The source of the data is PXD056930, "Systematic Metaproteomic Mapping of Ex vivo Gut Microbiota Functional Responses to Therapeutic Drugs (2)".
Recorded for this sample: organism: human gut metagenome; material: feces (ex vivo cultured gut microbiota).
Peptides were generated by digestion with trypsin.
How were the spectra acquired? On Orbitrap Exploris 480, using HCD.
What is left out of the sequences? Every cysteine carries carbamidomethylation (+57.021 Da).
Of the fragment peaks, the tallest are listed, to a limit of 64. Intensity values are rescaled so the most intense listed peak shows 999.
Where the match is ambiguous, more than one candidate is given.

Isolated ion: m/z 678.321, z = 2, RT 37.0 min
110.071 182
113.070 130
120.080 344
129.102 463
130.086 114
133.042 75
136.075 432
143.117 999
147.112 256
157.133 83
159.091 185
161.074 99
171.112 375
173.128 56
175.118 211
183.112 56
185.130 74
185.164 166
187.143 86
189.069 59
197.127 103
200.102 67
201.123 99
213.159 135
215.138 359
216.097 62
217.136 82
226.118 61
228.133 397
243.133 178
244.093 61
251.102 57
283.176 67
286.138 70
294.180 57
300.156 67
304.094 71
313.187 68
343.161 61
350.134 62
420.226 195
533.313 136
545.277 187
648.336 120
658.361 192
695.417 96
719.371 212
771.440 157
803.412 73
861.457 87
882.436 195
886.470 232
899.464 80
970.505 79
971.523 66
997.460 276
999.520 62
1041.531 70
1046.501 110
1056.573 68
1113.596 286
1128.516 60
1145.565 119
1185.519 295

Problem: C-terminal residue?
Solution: That is lysine (K).

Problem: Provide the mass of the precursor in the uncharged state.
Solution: 1354.627 Da, calculated as (m/z − 1.00728) × 2.

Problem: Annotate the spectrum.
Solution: 147.112 = y1 | 420.226 = y3 | 533.313 = y4 | 648.336 = y5 | 719.371 = y6 | 882.436 = y7 | 997.460 = y8 | 1185.519 = y10 | 171.112 = b2 | 228.133 = b3 | 129.102 = y1-18 | 130.086 = y1-17 | 143.117 = a2 | 161.074 = GM-28 internal | 189.069 = GM internal | 300.156 = ADL internal | 304.094 = GMD internal | 350.134 = DYA internal | 133.042 = immonium C(cam) | 136.075 = immonium Y

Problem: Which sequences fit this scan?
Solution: AVGMDYADLCLK [99%]

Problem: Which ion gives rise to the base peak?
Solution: The ion a2 gives the peak at m/z 143.117; it corresponds to the first 2 residues (AV), charge 1+, minus CO.